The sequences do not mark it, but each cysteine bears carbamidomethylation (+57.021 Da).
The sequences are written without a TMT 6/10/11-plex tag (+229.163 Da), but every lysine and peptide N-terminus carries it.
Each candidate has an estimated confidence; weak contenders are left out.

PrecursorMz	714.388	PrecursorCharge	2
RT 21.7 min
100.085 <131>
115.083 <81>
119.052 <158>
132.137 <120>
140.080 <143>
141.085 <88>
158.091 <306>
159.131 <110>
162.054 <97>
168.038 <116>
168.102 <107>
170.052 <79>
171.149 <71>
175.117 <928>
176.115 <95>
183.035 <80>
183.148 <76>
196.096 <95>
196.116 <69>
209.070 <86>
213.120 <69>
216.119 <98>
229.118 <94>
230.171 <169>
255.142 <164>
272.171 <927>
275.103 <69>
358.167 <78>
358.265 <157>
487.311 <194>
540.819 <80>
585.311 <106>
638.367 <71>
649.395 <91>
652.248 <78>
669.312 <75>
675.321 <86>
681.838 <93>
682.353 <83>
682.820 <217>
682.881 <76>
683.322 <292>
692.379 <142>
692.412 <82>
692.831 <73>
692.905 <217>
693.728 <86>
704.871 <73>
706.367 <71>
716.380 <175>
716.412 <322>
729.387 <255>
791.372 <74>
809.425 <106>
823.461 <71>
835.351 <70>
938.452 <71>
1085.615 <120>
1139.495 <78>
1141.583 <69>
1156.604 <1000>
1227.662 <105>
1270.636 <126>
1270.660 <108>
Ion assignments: y1-NH3 (158.091), y1 (175.117), internal-ID (229.118), cleaved tag (230.171), y2-NH3 (255.142), y2 (272.171), a2 (358.265), b3 (487.311), y6 (729.387), y10 (1141.583), b9 (1156.604)
ID: GVTPDQTIDPR
Estimated confidence: almost certain
Mods: only the fixed ones
Chemical formula: C58[13C]4H103N16[15N]O21
Monoisotopic mass: 1426.7619 Da
Intensity explained: 43%
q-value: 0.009
Protein: Fe2OG dioxygenase domain-containing protein (HaLaN_19230, A0A699ZIP7)
Protein positions: 136-146
Neutral mass: 1426.761 Da
Termini: one end was not made by the enzyme

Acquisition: Sample details: organism: Haematococcus pluvialis; material: extracellular vesicles from culture medium; treatment: high light (350 µmol/m2/s) and sodium acetate (45 mM) stress; extract: exosome protein extraction kit, tryptic peptides; method: TMT labelling, HPLC fractionation, LC-MS/MS. Digestion: trypsin.